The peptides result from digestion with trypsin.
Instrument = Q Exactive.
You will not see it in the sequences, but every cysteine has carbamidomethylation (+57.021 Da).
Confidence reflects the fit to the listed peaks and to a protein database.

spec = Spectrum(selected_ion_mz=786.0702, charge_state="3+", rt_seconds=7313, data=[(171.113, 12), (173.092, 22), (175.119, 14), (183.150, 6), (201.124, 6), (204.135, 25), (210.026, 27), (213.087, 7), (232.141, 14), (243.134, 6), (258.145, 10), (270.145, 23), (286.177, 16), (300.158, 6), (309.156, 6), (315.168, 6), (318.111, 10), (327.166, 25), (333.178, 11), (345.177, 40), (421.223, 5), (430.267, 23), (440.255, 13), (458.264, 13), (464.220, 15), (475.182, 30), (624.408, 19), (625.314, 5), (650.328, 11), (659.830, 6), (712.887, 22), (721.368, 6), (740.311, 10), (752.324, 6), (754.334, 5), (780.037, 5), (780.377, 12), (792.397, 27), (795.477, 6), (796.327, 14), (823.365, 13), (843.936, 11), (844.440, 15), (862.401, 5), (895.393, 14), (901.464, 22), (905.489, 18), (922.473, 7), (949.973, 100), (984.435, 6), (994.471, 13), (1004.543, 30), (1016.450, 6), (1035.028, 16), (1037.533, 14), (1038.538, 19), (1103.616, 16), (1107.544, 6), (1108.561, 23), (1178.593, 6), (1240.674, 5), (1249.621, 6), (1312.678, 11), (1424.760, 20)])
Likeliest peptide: SSLGLPDFDPSHVVIAASVMEGK (firm, 99%)
Bonds covered: 16 of 22 | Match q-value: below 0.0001 | Order not fixed by the main ion series: S1-L3, F8-D9, P10-S11, S18-V19, G22-K23
Explained peaks:
- int. LG, 171.113
- int. SL, 201.124
- y2, 204.135
- int. PD, 213.087
- int. SLG, 258.145
- b3-H2O, 270.145
- y3-H2O, 315.168
- int. MEG, 318.111
- b4-H2O, 327.166
- y3, 333.178
- b4, 345.177
- int. PSHV, 421.223
- a5, 430.267
- b5-H2O, 440.255
- b5, 458.264
- y4, 464.220
- int. PDFD, 475.182
- y6, 650.328
- y14++, 712.887
- y7, 721.368
- y8, 792.397
- y16++, 843.936
- y16++ isotope, 844.440
- y17++, 901.464
- y9, 905.489
- y18++, 949.973
- y10, 1004.543
- y20++, 1035.028
- y11, 1103.616
- y12, 1240.674
- y14, 1424.760